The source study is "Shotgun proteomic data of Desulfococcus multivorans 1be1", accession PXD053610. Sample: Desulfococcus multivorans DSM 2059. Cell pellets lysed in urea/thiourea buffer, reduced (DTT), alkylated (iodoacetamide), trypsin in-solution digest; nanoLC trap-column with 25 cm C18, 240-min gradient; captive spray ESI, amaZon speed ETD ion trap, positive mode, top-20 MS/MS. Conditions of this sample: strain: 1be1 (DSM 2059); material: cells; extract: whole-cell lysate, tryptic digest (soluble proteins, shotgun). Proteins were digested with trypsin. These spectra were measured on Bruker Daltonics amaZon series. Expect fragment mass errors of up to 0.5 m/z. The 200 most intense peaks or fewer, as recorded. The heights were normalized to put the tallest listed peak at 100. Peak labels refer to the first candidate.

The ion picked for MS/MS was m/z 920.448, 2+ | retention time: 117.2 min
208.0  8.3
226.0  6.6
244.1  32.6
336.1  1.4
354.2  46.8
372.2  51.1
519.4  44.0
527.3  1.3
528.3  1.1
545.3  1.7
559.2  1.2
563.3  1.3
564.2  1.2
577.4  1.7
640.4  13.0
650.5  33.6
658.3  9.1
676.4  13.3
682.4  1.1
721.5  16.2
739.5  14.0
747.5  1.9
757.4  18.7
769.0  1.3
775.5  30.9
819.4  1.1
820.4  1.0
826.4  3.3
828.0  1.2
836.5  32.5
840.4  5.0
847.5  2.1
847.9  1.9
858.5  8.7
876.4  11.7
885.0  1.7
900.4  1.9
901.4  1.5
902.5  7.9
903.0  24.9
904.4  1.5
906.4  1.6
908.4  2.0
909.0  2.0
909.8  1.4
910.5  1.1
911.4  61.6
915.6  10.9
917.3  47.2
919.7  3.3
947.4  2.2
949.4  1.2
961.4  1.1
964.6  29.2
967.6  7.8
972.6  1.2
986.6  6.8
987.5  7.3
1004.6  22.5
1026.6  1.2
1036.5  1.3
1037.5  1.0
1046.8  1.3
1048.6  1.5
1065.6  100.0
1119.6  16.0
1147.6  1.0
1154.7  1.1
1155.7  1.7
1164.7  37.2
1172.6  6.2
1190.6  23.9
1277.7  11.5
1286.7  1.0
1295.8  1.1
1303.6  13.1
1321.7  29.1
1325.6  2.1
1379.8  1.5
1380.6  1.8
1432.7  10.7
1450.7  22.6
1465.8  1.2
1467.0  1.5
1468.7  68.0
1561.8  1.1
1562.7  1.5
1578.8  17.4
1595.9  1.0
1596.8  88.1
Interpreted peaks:
  1065.6 y9
  1596.8 b15
  1468.7 b14
  911.4 precursor-H2O(2+)
  372.2 y3
  354.2 y3-H2O
  519.4 y4
  1164.7 y10
  650.5 y5
  244.1 y2
  836.5 y7
  775.5 b8
  964.6 y8
  1321.7 b13
  1190.6 b12
  1450.7 b14-H2O
  1004.6 b10
  757.4 b8-H2O
  1578.8 b15-H2O
  721.5 y6
  1119.6 b11
  676.4 b7
  1303.6 b13-H2O
  876.4 b9
  1277.7 y11
  658.3 b7-H2O
  858.5 b9-H2O
  987.5 b10-NH3
  986.6 b10-H2O
  1172.6 b12-H2O
  826.4 y15(2+)
  947.4 y8-NH3
First choice: MGVSSTLVTQDAMFQPK - 99%
Modified residues: none
Chemical formula: C79H130N20O26S2
Monoisotopic mass: 1838.8907 Da
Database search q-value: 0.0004
Protein: Extracellular ligand-binding receptor (dsmv_1752, S7TZ59)
Residues: 243-259
Taxon: Desulfococcus multivorans
Precursor neutral mass: 1838.881 Da
Order not fixed by the main ion series: M1-G2, V3-T6, P16-K17